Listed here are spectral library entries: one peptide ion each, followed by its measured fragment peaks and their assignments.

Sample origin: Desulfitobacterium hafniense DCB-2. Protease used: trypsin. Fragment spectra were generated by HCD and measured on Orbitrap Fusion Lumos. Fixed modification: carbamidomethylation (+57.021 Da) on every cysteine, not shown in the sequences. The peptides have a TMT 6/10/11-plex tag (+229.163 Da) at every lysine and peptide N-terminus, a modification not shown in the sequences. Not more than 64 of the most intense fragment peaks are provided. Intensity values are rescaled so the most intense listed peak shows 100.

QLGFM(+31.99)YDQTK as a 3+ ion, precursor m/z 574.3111
• [101.0718,4] <imm(Q)>
• [103.0399,8]
• [119.0502,5]
• [120.0818,28] <imm(F)>
• [133.0871,7]
• [136.0439,12]
• [136.0769,67] <imm(Y)>
• [138.0562,4]
• [155.0717,5]
• [159.0931,13]
• [173.1510,5]
• [175.1204,7]
• [176.1612,7]
• [178.2497,13]
• [178.2564,8]
• [188.1614,5]
• [230.1722,87] <cleaved tag>
• [279.1000,10] <int. YD>
• [294.1921,5] <y3-H2O(2+)>
• [299.1088,20]
• [311.1091,5] <int. FM(+31.99)>
• [315.2627,5]
• [330.2370,11] <a1>
• [343.2575,7]
• [355.1642,8]
• [358.2321,49] <b1>
• [373.1748,4]
• [376.2794,100] <y1>
• [416.2791,7]
• [429.3064,7]
• [430.2491,5]
• [442.1323,5] <int. M(+31.99)YD>
• [443.3221,8] <a2>
• [457.3014,23]
• [458.2854,6]
• [459.3160,4] <y2-H2O>
• [461.2607,5]
• [471.3173,24] <b2>
• [476.3522,8]
• [477.3278,52] <y2>
• [477.3550,20]
• [487.3389,9]
• [489.3640,6]
• [515.3077,18]
• [528.3392,65] <b3>
• [538.3141,9]
• [544.3141,20]
• [556.3976,12]
• [587.3771,7] <y3-H2O>
• [588.3608,27] <y3-NH3>
• [602.3406,10]
• [605.3872,19] <y3>
• [615.3860,6]
• [643.3821,20]
• [647.4133,33] <a4>
• [675.4086,82] <b4>
• [715.4253,17]
• [720.4147,14] <y4>
• [742.4509,6]
• [799.4733,5]
• [810.4447,8] <a5>
• [838.4399,50] <b5>
• [973.5108,6]
• [1116.5314,9] <b7>
Reliability: probable

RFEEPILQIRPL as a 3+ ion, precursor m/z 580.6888
• [101.0718,8] <imm(Q)>
• [102.0558,12] <imm(E)>
• [120.0818,14] <imm(F)>
• [136.0768,8]
• [175.1205,9]
• [178.2538,23]
• [183.1507,20]
• [193.6410,10] <b1(2+)>
• [197.1300,11]
• [211.1457,9] <y2-H2O>
• [229.1566,40] <y2>
• [230.1721,41] <cleaved tag>
• [242.1519,21] <int. LQ>
• [253.1680,13]
• [317.7005,37]
• [331.6978,47] <b3(2+)>
• [343.2576,7]
• [368.2327,11] <y3-NH3>
• [376.2793,19]
• [382.2221,93]
• [385.2593,14] <y3>
• [396.2199,64] <b4(2+)>
• [444.7467,96] <b5(2+)>
• [471.3173,10]
• [487.2916,47]
• [498.3442,22] <y4>
• [501.2893,44] <b6(2+)>
• [504.6394,15]
• [504.9737,21]
• [511.3395,12] <int. LQIR>
• [516.3178,17] <b2-NH3>
• [523.8341,8]
• [524.3339,11]
• [541.3959,9]
• [542.9943,27]
• [543.3284,62]
• [557.8318,30] <b7(2+)>
• [566.3443,9]
• [608.3649,8]
• [609.3777,11] <y5-NH3>
• [621.8615,36] <b8(2+)>
• [626.4036,67] <y5>
• [640.4645,9]
• [641.3877,10]
• [645.3616,33] <b3-NH3>
• [662.3881,8] <b3>
• [721.4786,8] <int. PILQIR>
• [739.4883,100] <y6>
• [746.4099,10]
• [748.4426,8]
• [763.4348,13] <a4>
• [774.4050,55] <b4-NH3>
• [791.4318,19] <b4>
• [791.9661,18]
• [820.4469,11]
• [836.5420,13]
• [852.5734,23] <y7>
• [949.6266,69] <y8>
• [973.5752,17] <a6>
• [1001.5700,17] <b6>
• [1034.6581,19]
• [1035.6609,23]
• [1079.6740,11]
• [1114.6543,10] <b7>
Reliability: confident